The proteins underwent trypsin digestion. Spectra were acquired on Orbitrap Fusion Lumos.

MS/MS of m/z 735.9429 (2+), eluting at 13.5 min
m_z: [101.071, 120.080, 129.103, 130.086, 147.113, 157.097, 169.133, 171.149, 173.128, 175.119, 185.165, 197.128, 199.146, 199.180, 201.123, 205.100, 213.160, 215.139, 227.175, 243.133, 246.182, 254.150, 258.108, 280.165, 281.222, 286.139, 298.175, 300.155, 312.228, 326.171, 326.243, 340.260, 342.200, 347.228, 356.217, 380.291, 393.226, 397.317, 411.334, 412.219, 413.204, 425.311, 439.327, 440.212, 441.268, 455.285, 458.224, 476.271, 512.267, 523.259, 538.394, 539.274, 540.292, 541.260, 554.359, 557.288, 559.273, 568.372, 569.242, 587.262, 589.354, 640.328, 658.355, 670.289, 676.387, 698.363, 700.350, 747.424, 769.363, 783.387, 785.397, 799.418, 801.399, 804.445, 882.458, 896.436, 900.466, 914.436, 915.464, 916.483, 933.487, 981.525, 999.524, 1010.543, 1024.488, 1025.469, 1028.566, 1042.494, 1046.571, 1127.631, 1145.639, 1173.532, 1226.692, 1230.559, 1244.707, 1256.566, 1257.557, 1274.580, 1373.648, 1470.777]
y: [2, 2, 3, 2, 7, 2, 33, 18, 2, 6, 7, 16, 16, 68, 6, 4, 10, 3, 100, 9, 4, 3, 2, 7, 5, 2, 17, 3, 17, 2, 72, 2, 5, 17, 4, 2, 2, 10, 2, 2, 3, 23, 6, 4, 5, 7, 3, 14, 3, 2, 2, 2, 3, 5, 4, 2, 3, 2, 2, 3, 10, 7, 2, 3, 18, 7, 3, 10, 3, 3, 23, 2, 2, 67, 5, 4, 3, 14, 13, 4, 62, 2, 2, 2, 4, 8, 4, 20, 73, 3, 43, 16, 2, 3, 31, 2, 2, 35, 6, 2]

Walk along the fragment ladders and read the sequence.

The precursor's neutral mass is 1469.871 Da, given m/z 735.9429 and charge 2+.

The y ladder begins at 19.018 (water plus a proton) and is read from the C-terminus:
y1 147.113: +128.095 = K
y2 246.182: +99.069 = V
y3 347.228: +101.046 = T
y4 476.271: +129.043 = E
y5 589.354: +113.083 = L/I
y6 676.387: +87.033 = S
y7 747.424: +71.037 = A
y8 804.445: +57.021 = G
y9 933.487: +129.042 = E
y10 1046.571: +113.084 = L/I
y11 1145.639: +99.068 = V
y12 1244.707: +99.068 = V
Step from the last y ion to MH+: 226.17 = maybe L/I + L/I

Series: b; read from: N-terminus; start: a proton (1.007):
b2 227.175: +226.168 = maybe L/I + L/I
b3 326.243: +99.068 = V
b4 425.311: +99.068 = V
b5 538.394: +113.083 = L/I

Combined: [226.168]VVLEGASLETVK. These steps give only the mass of each gap. L = Leu or Ile.

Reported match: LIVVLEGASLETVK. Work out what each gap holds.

The gap of 226.168 is LI, calculated 226.168.
The whole peptide comes to 1469.870 Da, against 1469.871 measured.

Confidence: very high
Fragment ions:
- 129.103: y_1-H2O
- 130.086: y_1-NH3
- 147.113: y_1
- 173.128: int(SL-CO)
- 185.165: int(IV-CO)
- 199.180: a_2
- 201.123: int(SL)
- 213.160: int(IV)
- 215.139: int(LE-CO)
- 227.175: b_2
- 243.133: int(LE)
- 246.182: y_2
- 258.108: int(EGA)
- 300.155: int(LEG)
- 312.228: int(IVV)
- 326.243: b_3
- 342.200: int(VLE)
- 347.228: y_3
- 397.317: a_4
- 425.311: b_4
- 441.268: int(VVLE)
- 476.271: y_4
- 538.394: b_5
- 589.354: y_5
- 676.387: y_6
- 747.424: y_7
- 804.445: y_8
- 933.487: y_9
- 1028.566: y_10-H2O
- 1046.571: y_10
- 1127.631: y_11-H2O
- 1145.639: y_11
- 1226.692: y_12-H2O
- 1244.707: y_12